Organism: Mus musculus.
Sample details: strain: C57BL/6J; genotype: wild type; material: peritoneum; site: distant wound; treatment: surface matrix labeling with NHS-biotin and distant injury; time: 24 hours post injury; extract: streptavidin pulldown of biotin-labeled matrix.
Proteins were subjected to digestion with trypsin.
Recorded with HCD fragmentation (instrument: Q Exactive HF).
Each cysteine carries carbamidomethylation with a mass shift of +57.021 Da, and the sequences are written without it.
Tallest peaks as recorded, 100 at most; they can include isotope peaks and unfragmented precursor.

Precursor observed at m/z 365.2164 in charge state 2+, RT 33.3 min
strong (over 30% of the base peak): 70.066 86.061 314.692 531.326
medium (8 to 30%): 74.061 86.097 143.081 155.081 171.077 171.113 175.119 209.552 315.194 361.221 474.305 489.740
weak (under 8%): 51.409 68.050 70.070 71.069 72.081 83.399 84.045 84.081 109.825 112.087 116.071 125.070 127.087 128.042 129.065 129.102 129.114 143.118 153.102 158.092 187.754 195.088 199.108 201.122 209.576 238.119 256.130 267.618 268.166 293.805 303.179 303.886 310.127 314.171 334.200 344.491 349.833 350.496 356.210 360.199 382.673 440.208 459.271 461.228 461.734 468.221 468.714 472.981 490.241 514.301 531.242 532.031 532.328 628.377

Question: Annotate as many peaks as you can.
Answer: 175.12: y1 | 361.22: y3 | 474.31: y4 | 531.33: y5 | 628.38: y6 | 314.69: y6++ | 199.11: b2 | 256.13: b3 | 158.09: y1-NH3 | 514.30: y5-NH3 | 238.12: b3-H2O | 74.06: a1 | 171.11: a2 | 356.21: p-H2O++ | 127.09: internal PG-CO | 155.08: internal PG | 201.12: internal LS | 268.17: internal PGL | 70.07: imm. P | 72.08: imm. V | 86.10: imm. L/I | 112.09: imm. R-NH3 | 129.11: imm. R | 71.07: imm. P iso1 | 315.19: y6++ iso1 | 532.33: y5 iso1

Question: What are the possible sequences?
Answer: TPGLSVR 0.98

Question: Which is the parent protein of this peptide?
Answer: Cartilage oligomeric matrix protein (Comp, Q9R0G6), residues 78 to 84; it is shared, with other genes numbering 1.

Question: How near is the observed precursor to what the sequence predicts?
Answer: Taking 365.2163 as the calculated m/z, the error equals +0.2 ppm.